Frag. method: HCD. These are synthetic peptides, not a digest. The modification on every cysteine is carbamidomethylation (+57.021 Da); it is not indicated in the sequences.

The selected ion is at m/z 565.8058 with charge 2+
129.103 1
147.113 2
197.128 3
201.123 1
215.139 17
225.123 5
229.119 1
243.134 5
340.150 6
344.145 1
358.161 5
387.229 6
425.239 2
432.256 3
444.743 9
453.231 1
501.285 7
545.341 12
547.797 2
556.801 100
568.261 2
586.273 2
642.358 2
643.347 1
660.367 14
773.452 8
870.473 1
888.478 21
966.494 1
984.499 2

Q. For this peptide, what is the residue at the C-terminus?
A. Lysine, K.

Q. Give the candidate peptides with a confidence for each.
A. ELDLDLREK
How sure: near certain

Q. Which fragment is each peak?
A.
mz,ion
129.10,y1-H2O
147.11,y1
201.12,internal LD-CO
215.14,a2
225.12,b2-H2O
229.12,internal LD
243.13,b2
340.15,b3-H2O
344.15,internal DLD
358.16,b3
387.23,y6++
432.26,y3
444.74,y7++
453.23,b4-H2O
501.29,y8++
545.34,y4
556.80,precursor-H2O++
568.26,b5-H2O
586.27,b5
642.36,y5-H2O
643.35,y5-NH3
660.37,y5
773.45,y6
870.47,y7-H2O
888.48,y7
966.49,b8-H2O
984.50,b8

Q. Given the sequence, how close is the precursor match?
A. The expected m/z is 565.8062, making the error -0.8 ppm.

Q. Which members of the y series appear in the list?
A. y1, y3, y4, y5, y6, y7 and y8.